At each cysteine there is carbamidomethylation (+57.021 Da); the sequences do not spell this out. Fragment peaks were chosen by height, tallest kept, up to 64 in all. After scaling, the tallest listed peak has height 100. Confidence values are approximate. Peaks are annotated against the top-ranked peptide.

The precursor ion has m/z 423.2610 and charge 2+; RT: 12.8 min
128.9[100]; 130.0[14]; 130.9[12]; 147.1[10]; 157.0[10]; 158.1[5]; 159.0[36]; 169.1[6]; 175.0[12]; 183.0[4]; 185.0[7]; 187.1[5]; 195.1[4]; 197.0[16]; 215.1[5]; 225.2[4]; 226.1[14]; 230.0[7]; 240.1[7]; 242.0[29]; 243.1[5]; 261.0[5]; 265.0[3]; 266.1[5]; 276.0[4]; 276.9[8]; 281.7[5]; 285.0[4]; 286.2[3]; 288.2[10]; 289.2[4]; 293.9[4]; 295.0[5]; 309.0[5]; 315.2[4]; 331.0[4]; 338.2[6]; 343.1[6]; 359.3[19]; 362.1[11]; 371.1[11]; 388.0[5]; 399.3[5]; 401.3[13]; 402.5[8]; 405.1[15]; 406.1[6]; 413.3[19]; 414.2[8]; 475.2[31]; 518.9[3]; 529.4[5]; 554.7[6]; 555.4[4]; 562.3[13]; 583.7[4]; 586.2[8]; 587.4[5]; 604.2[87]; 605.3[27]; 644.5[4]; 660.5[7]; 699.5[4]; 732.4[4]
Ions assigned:
147.1: y1
187.1: y2-NH3
225.2: b2-NH3
242.0: b2
261.0: y3
343.1: a3
362.1: y4
371.1: b3
475.2: y5
586.2: y6-H2O
604.2: y6
605.3: y6 iso1
732.4: y7
Proposed sequence: LKEITGGK
Match confidence: confident
Precursor error: +6.7 ppm
Share of listed intensity explained: 32%
Backbone bonds with an ion: 6 of 7
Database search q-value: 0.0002
Precursor neutral mass: 844.507 Da
Order not fixed by the main ion series: none

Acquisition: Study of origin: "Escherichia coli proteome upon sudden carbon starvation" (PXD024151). The sample was sourced from Escherichia coli. Sample conditions: material: cells. Proteolysis was carried out with trypsin. Acquired on LTQ Orbitrap Elite with CID. Expect fragment mass errors of up to 0.5 m/z.